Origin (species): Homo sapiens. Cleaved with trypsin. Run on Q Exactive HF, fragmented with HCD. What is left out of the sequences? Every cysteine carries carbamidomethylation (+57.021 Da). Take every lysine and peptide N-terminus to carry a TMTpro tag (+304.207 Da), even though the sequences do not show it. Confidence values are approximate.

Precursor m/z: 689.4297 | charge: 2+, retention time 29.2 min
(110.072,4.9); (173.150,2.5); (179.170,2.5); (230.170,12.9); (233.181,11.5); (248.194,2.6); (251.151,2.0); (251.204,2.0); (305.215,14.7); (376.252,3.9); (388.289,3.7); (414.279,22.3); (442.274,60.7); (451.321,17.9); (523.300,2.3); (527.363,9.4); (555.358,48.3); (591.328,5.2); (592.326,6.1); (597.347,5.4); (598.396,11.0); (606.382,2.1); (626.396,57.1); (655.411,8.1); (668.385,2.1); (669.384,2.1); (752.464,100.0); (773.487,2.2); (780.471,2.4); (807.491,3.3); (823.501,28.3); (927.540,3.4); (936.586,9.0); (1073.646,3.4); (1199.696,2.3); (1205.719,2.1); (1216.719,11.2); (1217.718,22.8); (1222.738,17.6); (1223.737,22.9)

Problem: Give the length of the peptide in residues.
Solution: It contains 7 residues.

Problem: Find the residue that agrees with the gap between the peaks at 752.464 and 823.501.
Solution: That is a gap of 71.037, so it matches alanine (A) (residue mass 71.037).

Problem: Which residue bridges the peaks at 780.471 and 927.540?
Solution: The step is 147.069; phenylalanine (F) has residue mass 147.068 and matches it.

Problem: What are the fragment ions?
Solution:
y1+	451.321
y3+	655.411
y4+	752.464
y5+	823.501
y6+	936.586
b1+	442.274
b2+	555.358
b3+	626.396
b5+	780.471
b6+	927.540
a1+	414.279
a2+	527.363
imm H	110.072
cleaved tag	305.215

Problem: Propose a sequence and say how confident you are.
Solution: HLAPGFK
Chance of being right: 99%